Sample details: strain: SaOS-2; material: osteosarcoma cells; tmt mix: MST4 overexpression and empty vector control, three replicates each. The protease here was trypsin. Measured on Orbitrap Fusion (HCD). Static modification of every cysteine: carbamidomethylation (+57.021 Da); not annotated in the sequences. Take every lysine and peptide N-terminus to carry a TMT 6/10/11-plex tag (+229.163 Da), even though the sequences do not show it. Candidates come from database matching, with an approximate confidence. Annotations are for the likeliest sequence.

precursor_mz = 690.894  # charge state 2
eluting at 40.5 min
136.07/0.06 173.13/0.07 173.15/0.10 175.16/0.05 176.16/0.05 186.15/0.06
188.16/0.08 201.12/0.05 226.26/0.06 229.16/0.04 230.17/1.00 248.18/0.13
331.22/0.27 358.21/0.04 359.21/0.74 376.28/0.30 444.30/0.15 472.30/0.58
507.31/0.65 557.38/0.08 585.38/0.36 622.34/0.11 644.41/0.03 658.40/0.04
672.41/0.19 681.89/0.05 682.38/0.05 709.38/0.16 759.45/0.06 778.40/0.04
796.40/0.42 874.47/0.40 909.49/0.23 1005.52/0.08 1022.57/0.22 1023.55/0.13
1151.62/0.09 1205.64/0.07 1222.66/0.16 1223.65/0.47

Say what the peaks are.
376.28 [y1 +K], 507.31 [y2 +M], 622.34 [y3 +D], 709.38 [y4 +S], 796.40 [y5 +S], 909.49 [y6 +L], 1022.57 [y7 +L], 359.21 [b1 +E], 472.30 [b2 +L], 585.38 [b3 +L], 672.41 [b4 +S], 759.45 [b5 +S], 874.47 [b6 +D], 1005.52 [b7 +M], 778.40 [y5-H2O], 331.22 [a1], 444.30 [a2], 557.38 [a3], 681.89 [precursor-H2O^2], 682.38 [precursor-NH3^2], 173.13 [LS-CO internal], 201.12 [LS internal], 230.17 [tag ion]

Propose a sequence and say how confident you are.
1. ELLSSDMK: almost certain, 99%

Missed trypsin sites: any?
No missed sites.

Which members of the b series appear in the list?
b1, b2, b3, b4, b5, b6 and b7.

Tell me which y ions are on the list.
y1, y2, y3, y4, y5, y6 and y7.

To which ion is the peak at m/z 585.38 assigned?
m/z 585.38: b3, the first 3 residues (ELL), charge 1+.